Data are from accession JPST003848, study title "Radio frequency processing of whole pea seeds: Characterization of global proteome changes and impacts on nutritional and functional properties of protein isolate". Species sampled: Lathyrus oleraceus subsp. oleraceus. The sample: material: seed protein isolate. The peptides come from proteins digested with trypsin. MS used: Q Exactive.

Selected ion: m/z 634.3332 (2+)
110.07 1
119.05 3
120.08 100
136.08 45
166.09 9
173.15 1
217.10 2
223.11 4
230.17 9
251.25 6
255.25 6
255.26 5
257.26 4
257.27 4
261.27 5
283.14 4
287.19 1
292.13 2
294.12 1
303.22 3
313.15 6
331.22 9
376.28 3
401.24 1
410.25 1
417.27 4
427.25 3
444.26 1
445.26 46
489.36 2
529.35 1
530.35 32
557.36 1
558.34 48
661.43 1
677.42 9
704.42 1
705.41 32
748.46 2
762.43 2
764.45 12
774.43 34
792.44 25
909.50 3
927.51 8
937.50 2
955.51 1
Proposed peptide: [+229.1629]-TNIFSYFF 0.99
Mods: a TMT 6/10/11-plex tag on the N-terminus | Elemental formula: C61[13C]4H87N10[15N]O15 | Monoisotopic mass: 1266.6488 Da | Explained intensity: 86% | Cleavages seen: 7 of 7 | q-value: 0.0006 | Termini: one end was not made by the enzyme
Peak assignments:
120.08	imm(F)
136.08	imm(Y)
166.09	y1
230.17	tag ion
303.22	a1
313.15	y2
331.22	b1
417.27	a2
427.25	b2-18
445.26	b2
530.35	a3
558.34	b3
677.42	a4
705.41	b4
764.45	a5
774.43	b5-18
792.44	b5
927.51	a6
937.50	b6-18
955.51	b6